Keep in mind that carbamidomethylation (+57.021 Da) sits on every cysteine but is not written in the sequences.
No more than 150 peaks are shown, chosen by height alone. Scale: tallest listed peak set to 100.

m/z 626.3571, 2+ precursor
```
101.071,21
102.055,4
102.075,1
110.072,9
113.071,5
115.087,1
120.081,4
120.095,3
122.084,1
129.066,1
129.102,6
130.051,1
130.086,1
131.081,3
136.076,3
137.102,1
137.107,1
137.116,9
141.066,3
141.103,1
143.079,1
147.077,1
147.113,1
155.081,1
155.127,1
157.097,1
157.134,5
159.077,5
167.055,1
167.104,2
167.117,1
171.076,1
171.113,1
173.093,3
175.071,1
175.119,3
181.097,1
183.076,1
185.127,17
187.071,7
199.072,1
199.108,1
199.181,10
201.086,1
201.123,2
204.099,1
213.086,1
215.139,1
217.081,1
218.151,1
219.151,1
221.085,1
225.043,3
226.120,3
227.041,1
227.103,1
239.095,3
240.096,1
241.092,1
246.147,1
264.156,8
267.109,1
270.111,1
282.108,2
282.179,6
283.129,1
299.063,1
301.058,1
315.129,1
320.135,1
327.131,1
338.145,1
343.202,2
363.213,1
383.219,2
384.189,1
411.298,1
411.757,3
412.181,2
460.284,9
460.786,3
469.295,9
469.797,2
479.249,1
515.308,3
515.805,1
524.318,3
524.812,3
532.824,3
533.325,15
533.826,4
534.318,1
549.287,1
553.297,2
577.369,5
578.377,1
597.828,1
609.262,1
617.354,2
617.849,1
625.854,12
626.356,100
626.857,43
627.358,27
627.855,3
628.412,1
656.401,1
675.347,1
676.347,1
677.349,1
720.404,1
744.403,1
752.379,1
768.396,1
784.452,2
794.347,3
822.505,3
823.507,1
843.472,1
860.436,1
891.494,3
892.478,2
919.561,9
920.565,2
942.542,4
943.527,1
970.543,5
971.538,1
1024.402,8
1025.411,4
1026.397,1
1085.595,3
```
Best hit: GEQPPR[+10.0083]PVVPR[+10.0083] [almost certain]
Mods: a heavy SILAC label on R6 and a heavy SILAC label on R11
Monoisotopic mass: 1250.6998 Da
Error: -0.2 ppm
Bonds covered: 6 of 10
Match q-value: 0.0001
Precursor neutral mass: 1250.700 Da
Order not shown by the fragments: G1-E2, P5-R6, P7-V9
Peak labels:
precursor²⁺: 626.356
precursor²⁺ isotope: 626.857
precursor²⁺ 2nd isotope: 627.358
imm. Q: 101.071
y1: 185.127
y9²⁺: 533.325
y8²⁺: 469.295
b2: 187.071
y2: 282.179
y5: 577.369
b9: 970.543
a2: 159.077
a9: 942.542
imm. E: 102.055
y9²⁺ isotope: 533.826
y9-NH3²⁺: 524.812
precursor²⁺ 3rd isotope: 627.855
y8²⁺ isotope: 469.797
b4: 412.181
precursor-H2O²⁺: 617.354
b3: 315.129
b9 isotope: 971.538
a4: 384.189
b6: 675.347
y5 isotope: 578.377
b6 isotope: 676.347
y1-H2O: 167.117
imm. Q isotope: 102.075

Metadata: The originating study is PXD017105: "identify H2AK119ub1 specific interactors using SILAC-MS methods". Source organism: Homo sapiens. SILAC-labelled 293T nuclear extract; pull-down with biotinylated H2A or H2AK119ub1 mononucleosomes on streptavidin beads; light and heavy eluates combined, in-gel digested; nano-LC-MS/MS on Easy nLC 1000 with Q Exactive. Digestion of the proteins employed trypsin. Instrument and fragmentation method: Q Exactive, HCD.